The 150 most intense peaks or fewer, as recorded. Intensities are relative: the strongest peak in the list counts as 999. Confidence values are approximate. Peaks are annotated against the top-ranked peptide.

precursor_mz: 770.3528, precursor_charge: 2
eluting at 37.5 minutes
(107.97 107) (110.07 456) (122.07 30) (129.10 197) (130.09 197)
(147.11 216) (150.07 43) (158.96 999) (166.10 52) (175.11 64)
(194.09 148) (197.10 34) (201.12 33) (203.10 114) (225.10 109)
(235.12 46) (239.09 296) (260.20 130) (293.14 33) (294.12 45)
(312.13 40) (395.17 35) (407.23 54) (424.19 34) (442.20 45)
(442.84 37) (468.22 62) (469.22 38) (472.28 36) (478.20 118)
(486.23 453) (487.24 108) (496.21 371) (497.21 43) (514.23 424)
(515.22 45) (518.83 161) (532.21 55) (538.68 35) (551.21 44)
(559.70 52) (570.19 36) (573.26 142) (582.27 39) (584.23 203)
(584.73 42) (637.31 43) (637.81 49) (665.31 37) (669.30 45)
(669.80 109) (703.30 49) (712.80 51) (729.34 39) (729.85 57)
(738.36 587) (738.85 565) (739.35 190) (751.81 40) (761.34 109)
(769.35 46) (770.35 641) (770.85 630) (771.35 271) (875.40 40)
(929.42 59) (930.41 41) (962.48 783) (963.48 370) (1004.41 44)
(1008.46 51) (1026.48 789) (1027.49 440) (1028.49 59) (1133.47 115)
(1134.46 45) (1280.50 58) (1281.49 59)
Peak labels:
immonium H 110.07
y1-H2O 129.10
y1-NH3 130.09
y1 147.11
a2 175.11
b2 203.10
y2 260.20
SSH-H2O internal 294.12
SSH internal 312.13
y3 407.23
y4-CH4SO 472.28
a5 486.23
a5+i 487.24
b5-H2O 496.21
b5 514.23
y9(2+) 582.27
y5 665.31
y11(2+) 669.30
p-CH4SO(2+) 738.36
p-CH4SO(2+)+i 738.85
p-CH4SO(2+)+2i 739.35
p-H2O(2+) 761.34
p(2+) 770.35
p(2+)+i 770.85
p(2+)+2i 771.35
y7 929.42
y7+i 930.41
y8-CH4SO 962.48
y8-CH4SO+i 963.48
y8-H2O 1008.46
y8 1026.48
y8+i 1027.49
y8+2i 1028.49
b10 1133.47
b10+i 1134.46
b11 1280.50
b11+i 1281.49
Shortlist:
  TTSSHPTYEEM(ox)IK (almost certain)
Elemental formula: C65H102N16O25S; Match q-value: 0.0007; Order not fixed by the main ion series: T7-Y8

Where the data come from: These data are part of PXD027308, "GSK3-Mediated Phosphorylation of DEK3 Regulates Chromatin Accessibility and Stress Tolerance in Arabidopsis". The sample comes from Arabidopsis thaliana. Sample details: material: seedling nuclei; time: 10 days old; genotype: DEK3 T313A-GFP (phospho-null); treatment: GFP immunoprecipitation; extract: anti-GFP pull-down of cross-linked nuclear extract. Digestion was done with trypsin. How were the spectra acquired? On Q Exactive, using HCD.